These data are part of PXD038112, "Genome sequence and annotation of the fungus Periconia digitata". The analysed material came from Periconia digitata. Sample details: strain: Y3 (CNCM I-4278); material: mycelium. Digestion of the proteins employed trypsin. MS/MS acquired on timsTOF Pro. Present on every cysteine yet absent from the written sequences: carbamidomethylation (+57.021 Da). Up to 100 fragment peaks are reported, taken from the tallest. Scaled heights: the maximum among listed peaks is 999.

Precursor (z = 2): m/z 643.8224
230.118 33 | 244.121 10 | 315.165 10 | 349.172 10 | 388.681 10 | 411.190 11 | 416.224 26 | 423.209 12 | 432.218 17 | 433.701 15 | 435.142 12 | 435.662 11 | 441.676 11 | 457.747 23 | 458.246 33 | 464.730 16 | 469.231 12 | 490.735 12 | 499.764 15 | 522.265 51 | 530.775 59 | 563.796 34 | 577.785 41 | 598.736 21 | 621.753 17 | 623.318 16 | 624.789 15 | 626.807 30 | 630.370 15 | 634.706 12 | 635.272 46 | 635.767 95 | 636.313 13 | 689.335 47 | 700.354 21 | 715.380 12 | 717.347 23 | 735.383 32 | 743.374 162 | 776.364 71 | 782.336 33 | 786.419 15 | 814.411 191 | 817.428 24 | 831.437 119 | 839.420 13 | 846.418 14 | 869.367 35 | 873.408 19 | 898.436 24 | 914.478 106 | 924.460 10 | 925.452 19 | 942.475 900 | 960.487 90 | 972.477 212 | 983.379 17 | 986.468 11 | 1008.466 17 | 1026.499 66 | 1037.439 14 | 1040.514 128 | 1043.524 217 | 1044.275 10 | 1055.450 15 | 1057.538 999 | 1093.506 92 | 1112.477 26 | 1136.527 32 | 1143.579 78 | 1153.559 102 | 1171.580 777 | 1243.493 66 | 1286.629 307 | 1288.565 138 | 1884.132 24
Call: TQPPQHSPVAQP
How sure: near certain, 99%
PTMs: none
Monoisotopic mass: 1285.6415 Da
Error: -8.7 ppm
Observed mass: 1285.630 Da
Cleavage: one end was not made by the enzyme
Order taken from the database: T1-Q2
Fragment assignments: 315.165 y3, 735.383 y7, 432.218 y8(2+), 960.487 y9, 1057.538 y10, 689.335 b6, 776.364 b7, 388.681 b7(2+), 873.408 b8, 972.477 b9, 1043.524 b10, 522.265 b10(2+), 1171.580 b11, 423.209 y8-18(2+), 942.475 y9-18, 1040.514 y10-17, 1026.499 b10-17, 1153.559 b11-18, 577.785 b11-17(2+), 1143.579 a11